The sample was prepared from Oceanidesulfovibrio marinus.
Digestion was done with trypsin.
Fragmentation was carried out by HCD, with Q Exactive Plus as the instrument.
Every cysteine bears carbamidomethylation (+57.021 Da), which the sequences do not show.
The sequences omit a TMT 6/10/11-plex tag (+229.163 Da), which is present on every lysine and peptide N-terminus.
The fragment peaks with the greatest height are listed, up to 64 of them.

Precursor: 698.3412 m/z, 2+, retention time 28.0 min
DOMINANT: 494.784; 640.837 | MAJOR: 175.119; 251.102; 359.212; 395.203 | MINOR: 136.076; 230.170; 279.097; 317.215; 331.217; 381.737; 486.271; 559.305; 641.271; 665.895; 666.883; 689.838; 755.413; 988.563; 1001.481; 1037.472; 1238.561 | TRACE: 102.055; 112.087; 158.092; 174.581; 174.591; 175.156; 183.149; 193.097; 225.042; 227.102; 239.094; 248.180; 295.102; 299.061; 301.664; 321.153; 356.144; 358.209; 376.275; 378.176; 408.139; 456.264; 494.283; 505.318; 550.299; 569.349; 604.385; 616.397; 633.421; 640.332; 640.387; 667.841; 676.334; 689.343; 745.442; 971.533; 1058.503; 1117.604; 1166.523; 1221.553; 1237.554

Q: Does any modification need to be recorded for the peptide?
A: Nope.

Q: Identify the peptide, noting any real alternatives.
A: EPIADMDGYR
Match confidence: firm, 99%

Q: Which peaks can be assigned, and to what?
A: 102.055 immonium E | 112.087 immonium R-NH3 | 136.076 immonium Y | 158.092 y1-NH3 | 175.119 y1 | 230.170 cleaved tag | 321.153 y2-NH3 | 331.217 a1 | 359.212 b1 | 378.176 y3-NH3 | 395.203 y3 | 456.264 b2 | 569.349 b3 | 640.387 b4 | 641.271 y5 | 689.343 prec-H2O 2+ | 755.413 b5 | 1001.481 b7 | 1037.472 y9 | 1058.503 b8